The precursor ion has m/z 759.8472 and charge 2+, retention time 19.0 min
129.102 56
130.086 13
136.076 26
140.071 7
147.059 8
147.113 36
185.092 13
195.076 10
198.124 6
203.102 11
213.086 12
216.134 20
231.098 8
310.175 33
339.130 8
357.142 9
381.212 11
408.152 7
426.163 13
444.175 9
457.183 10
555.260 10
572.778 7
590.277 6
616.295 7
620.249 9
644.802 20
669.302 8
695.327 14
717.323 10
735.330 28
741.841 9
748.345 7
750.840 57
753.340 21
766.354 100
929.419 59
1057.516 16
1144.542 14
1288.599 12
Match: ETGSSKYPNC(pam)AYK
Conf.: 99%
Mods: propionamide on C10 | Monoisotopic mass: 1517.6820 Da | Bonds covered: 12 of 12 | Protein match: Ribonuclease pancreatic (RNASE1, P61823) | Observed mass: 1517.680 Da
Labelled peaks: 147.113 = y1 | 310.175 = y2 | 381.212 = y3 | 555.260 = y4 | 669.302 = y5 | 766.354 = y6 | 929.419 = y7 | 1057.516 = y8 | 1144.542 = y9 | 572.778 = y9^2 | 616.295 = y10^2 | 1288.599 = y11 | 644.802 = y11^2 | 695.327 = y12^2 | 231.098 = b2 | 590.277 = b6 | 753.340 = b7 | 129.102 = y1-H2O | 130.086 = y1-NH3 | 213.086 = b2-H2O | 357.142 = b4-H2O | 444.175 = b5-H2O | 735.330 = b7-H2O | 203.102 = a2 | 750.840 = precursor-H2O^2 | 198.124 = int SK-H2O | 216.134 = int SK | 457.183 = int PNC(pam)A | 620.249 = int PNC(pam)AY | 136.076 = imm Y

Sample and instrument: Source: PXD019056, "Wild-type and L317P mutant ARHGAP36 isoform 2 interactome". Species sampled: Mus musculus. Sample conditions: strain: NIH-3T3; material: fibroblast cells; treatment: retroviral transduction of ARHGAP36-LAP; time: 24 hours after transduction; medium: DMEM with 10% calf serum; extract: LAP tandem affinity purification (anti-GFP and S-protein beads), on-bead digest. The peptides result from digestion with trypsin.